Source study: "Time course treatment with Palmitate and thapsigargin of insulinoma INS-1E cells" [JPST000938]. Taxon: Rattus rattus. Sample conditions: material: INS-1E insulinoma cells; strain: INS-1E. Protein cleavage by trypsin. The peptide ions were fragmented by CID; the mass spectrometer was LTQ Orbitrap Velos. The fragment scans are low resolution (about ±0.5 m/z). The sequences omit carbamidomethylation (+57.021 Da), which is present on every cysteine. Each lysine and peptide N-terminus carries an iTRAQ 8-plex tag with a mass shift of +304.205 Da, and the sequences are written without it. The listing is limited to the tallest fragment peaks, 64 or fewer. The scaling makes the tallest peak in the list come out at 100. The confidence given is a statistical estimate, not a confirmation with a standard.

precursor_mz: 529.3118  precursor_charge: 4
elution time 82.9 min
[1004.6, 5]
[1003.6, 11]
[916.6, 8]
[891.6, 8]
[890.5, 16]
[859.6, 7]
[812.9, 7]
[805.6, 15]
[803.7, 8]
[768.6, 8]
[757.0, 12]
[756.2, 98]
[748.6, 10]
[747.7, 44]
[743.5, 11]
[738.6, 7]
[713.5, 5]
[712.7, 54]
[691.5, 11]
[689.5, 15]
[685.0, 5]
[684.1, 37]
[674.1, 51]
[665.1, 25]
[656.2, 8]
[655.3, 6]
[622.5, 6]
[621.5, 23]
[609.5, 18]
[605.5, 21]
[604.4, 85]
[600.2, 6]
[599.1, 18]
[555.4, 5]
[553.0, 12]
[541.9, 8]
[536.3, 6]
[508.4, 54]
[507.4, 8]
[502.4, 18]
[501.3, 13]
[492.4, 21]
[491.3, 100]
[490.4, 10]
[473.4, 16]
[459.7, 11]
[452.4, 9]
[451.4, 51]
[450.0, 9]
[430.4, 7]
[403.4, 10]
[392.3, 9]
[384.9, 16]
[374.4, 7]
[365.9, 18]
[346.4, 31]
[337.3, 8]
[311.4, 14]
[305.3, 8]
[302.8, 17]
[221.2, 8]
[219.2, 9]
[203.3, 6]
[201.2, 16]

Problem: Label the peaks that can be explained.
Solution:
* 451.4 = y1 +K
* 508.4 = y2 +G
* 621.5 = y3 +I
* 311.4 = y3^2
* 768.6 = y4 +F
* 384.9 = y4^2
* 599.1 = y8^2
* 655.3 = y9^2 +L
* 684.1 = y10^2 +G
* 712.7 = y11^2 +G
* 756.2 = y12^2 +S
* 392.3 = b1 +S
* 491.3 = b2 +V
* 604.4 = b3 +I
* 691.5 = b4 +S
* 346.4 = b4^2
* 805.6 = b6 +GG
* 459.7 = b7^2 +L
* 553.0 = b9^2 +DA
* 609.5 = b10^2 +L
* 674.1 = b11^2 +E
* 747.7 = b12^2 +F
* 490.4 = y2-H2O
* 473.4 = b2-H2O
* 665.1 = b11-H2O^2
* 738.6 = b12-H2O^2
* 452.4 = y1 iso1
* 492.4 = b2 iso1
* 605.5 = b3 iso1
* 622.5 = y3 iso1

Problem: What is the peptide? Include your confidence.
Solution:
1) SVISGGLDALEFIGK 0.99

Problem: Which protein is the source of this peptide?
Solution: Family with sequence similarity 114, member A2 (Fam114a2, A0ABK0LAK6, Rattus norvegicus), residues 166 to 180; number of other genes with the same peptide: 1.

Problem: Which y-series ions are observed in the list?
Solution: y1, y2, y3, y4, y8, y9, y10, y11 and y12.

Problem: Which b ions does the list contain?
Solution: b1, b2, b3, b4, b6, b7, b9, b10, b11 and b12.

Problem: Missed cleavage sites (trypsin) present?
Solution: Missed cleavages: none.